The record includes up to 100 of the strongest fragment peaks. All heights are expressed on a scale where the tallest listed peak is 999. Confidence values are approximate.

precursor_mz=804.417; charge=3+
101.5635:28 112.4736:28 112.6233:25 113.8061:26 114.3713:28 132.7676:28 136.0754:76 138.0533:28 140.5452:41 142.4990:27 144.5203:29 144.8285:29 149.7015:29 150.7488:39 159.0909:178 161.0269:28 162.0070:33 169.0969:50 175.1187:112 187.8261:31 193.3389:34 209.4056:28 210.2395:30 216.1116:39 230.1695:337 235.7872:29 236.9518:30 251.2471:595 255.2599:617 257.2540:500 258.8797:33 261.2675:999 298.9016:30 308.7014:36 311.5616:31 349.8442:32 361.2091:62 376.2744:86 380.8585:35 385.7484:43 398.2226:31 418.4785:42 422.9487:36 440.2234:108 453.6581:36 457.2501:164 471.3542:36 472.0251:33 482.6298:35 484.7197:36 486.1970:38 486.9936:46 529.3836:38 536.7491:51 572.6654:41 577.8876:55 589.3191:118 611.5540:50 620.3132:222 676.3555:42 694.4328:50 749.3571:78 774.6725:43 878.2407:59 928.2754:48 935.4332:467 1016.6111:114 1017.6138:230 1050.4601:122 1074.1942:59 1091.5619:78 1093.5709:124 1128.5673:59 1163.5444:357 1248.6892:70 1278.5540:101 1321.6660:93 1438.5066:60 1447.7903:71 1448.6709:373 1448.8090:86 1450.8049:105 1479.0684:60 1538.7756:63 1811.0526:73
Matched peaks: 136.0754 -> Imm-Y | 159.0909 -> Imm-W | 175.1187 -> y1 | 230.1695 -> intact tag | 440.2234 -> y4-NH3 | 457.2501 -> y4 | 620.3132 -> y5 | 749.3571 -> y6 | 935.4332 -> y7 | 1050.4601 -> y8 | 1163.5444 -> y9 | 1248.6892 -> b7 | 1448.6709 -> y12
Assignment: [TMT6plex]-NK[TMT6plex]FDGLDLDWEYPANR
Confidence: 99%
Molecular formula: C104[13C]8H165N25[15N]2O32 | Monoisotopic mass: 2410.2323 Da | Intensity explained: 30% | Bond coverage: 8 of 15 | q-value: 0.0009 | Protein match: Chitinase (MGAL_10B011219, A0A8B6E560) | Location: 393-408 | Organism: Mytilus galloprovincialis | Order taken from the database: N1-D4, G5-D7, P13-N15

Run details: Organism of origin: Mytilus galloprovincialis. Experimental condition: run type: fraction series; material: gills; mixed conditions: control, solvent control (acetone) and TDCPP 10 µg/L at 7 and 28 days; extract: high pH reversed-phase peptide fraction; fraction: fraction 5. The proteins underwent trypsin digestion. Acquisition was done on LTQ Orbitrap Elite.